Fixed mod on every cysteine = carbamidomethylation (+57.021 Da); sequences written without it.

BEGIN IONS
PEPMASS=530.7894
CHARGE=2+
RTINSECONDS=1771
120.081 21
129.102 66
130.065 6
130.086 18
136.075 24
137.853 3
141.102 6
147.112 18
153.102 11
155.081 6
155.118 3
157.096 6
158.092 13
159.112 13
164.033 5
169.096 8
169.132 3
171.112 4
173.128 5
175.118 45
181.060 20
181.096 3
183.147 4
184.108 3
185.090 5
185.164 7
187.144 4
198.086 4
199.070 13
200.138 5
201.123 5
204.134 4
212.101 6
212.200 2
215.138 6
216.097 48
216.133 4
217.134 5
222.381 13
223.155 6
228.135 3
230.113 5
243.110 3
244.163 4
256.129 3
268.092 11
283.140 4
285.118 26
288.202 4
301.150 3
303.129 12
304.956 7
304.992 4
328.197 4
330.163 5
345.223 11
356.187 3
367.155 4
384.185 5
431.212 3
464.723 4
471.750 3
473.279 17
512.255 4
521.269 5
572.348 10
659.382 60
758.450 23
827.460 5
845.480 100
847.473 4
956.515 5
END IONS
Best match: SQSVSVQGIR (very strong, 99%)
Calculated mass: 1059.5673 Da
Error: -2.8 ppm
Explained intensity: 50%
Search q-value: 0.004
Protein match: Structural maintenance of chromosomes flexible hinge domain-containing protein 1 (Smchd1, Q6P5D8)
Species: Mus musculus
Measured neutral mass: 1059.564 Da
Cleavage: one end was not made by the enzyme
Order not fixed by the main ion series: S1-Q2
Marked peaks: 175.118 y1, 288.202 y2, 345.223 y3, 473.279 y4, 572.348 y5, 659.382 y6, 758.450 y7, 845.480 y8, 216.097 b2, 303.129 b3, 158.092 y1-NH3, 328.197 y3-NH3, 956.515 y9-NH3, 198.086 b2-H2O, 199.070 b2-NH3, 285.118 b3-H2O, 384.185 b4-H2O, 171.112 internal GI, 200.138 internal VQ-CO, 228.135 internal VQ

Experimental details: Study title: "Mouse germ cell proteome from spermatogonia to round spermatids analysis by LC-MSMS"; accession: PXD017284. The specimen is from Mus musculus. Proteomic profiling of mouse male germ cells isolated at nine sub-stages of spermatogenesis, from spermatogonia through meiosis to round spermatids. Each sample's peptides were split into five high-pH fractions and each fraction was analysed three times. Conditions of this sample: material: male germ cells; fraction: fraction 3. Enzyme: trypsin. These are HCD spectra acquired on Q Exactive HF.